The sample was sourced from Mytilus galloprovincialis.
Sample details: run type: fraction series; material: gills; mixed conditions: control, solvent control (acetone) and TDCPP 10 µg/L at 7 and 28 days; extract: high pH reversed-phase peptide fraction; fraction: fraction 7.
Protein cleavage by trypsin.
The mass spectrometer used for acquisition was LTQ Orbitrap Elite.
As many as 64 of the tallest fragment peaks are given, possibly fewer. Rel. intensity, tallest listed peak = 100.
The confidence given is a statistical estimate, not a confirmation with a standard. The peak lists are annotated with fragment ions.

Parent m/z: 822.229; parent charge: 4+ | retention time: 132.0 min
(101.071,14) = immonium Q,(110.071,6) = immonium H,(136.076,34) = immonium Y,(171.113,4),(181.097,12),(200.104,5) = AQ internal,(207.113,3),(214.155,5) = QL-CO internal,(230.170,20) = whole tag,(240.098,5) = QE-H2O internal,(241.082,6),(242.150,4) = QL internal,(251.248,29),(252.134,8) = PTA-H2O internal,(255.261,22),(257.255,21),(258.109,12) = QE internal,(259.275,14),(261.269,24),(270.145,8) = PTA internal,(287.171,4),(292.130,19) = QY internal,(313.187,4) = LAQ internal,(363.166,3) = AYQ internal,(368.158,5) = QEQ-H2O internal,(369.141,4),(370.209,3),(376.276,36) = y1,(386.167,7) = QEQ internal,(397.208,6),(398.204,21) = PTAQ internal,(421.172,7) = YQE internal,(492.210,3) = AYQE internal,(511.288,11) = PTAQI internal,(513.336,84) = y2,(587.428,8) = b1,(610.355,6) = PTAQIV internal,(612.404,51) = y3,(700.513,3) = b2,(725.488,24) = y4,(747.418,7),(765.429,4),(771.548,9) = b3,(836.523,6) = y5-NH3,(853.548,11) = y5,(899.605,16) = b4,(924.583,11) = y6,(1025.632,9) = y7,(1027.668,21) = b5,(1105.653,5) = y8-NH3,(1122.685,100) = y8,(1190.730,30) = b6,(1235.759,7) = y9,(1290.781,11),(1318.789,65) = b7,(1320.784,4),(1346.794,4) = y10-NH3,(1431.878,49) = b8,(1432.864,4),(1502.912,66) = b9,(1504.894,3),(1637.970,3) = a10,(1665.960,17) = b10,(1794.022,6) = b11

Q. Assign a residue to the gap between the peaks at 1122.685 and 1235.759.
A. Gap of 113.074 observed, consistent with residue mass 113.084 for leucine or isoleucine (L/I).

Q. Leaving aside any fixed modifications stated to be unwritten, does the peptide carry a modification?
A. Yes, this peptide has a TMT 6/10/11-plex tag on the N-terminus, a TMT 6/10/11-plex tag on K1 and a TMT 6/10/11-plex tag on K22.

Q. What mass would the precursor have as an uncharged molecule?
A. 3284.887 Da, calculated as (m/z − 1.00728) × 4.

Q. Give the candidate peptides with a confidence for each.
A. [TMT6plex]-K[TMT6plex]LAQQYQLAYQEQIPTAQIVHK[TMT6plex] - 99%

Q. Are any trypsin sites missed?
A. The enzyme failed to cut after K1, giving a count of 1.

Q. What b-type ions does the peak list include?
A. b1, b2, b3, b4, b5, b6, b7, b8, b9, b10 and b11.

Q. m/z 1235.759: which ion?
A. m/z 1235.759, ion y9, the last 9 residues (IPTAQIVHK), charge 1+.